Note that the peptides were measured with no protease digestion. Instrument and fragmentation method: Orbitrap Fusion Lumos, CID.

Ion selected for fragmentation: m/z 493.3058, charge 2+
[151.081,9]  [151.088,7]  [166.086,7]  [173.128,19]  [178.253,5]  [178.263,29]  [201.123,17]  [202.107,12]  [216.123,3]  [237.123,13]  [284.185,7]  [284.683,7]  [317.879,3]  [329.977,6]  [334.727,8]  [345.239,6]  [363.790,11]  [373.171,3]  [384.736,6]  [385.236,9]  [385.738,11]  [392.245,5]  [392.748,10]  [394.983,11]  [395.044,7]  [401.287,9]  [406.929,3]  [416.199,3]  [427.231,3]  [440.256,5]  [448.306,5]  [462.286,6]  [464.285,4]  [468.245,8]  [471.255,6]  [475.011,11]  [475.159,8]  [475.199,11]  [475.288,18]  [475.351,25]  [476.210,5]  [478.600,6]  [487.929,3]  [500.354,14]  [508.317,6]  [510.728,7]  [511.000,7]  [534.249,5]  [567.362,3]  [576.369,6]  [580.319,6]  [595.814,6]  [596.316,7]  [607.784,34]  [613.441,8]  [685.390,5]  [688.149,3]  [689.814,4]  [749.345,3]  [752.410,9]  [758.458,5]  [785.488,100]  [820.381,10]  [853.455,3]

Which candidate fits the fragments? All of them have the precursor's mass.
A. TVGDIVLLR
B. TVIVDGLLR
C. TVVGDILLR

A, that is, TVGDIVLLR. Looking at matched b and y ions, we get 6 for A, 3 for B and 3 for C.

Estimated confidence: high, 99%
Peak labels:
mz,ion
785.488,y7
173.128,a2
201.123,b2
500.354,y4
401.287,y3
468.245,b5-H2O
613.441,y5
384.736,y7-NH3 2+
373.171,b4